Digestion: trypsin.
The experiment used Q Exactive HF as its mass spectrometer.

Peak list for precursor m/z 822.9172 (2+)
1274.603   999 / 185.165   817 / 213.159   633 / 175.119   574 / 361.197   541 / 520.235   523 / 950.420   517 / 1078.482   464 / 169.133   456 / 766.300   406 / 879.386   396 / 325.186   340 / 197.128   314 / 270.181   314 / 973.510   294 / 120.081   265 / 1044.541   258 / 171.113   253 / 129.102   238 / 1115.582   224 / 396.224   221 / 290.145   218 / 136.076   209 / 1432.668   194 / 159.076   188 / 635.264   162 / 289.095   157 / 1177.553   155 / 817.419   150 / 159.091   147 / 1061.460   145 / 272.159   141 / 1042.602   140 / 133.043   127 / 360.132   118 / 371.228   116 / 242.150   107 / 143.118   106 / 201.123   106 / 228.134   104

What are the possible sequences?
VLGTPVQAIMDTEDR
Probability correct: 0.99

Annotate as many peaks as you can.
{"143.118": "internal LG-CO", "159.076": "internal GT", "169.133": "internal PV-CO", "171.113": "internal LG", "175.119": "y1", "185.165": "a2", "197.128": "internal PV", "213.159": "b2", "228.134": "internal VQ", "270.181": "b3", "272.159": "internal LGT", "290.145": "y2", "325.186": "internal PVQ", "371.228": "b4", "396.224": "internal PVQA", "520.235": "y4", "635.264": "y5", "766.300": "y6", "879.386": "y7", "950.420": "y8", "1061.460": "y9-NH3", "1078.482": "y9", "1177.553": "y10", "1274.603": "y11", "1432.668": "y13"}

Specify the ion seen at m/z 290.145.
The signal at m/z 290.145 corresponds to y2, namely the last 2 residues (DR), charge 1+.

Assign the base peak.
That's y11 at m/z 1274.603, in other words the last 11 residues (PVQAIMDTEDR), charge 1+.

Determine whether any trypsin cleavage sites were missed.
No, none.

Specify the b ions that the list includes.
b2, b3 and b4.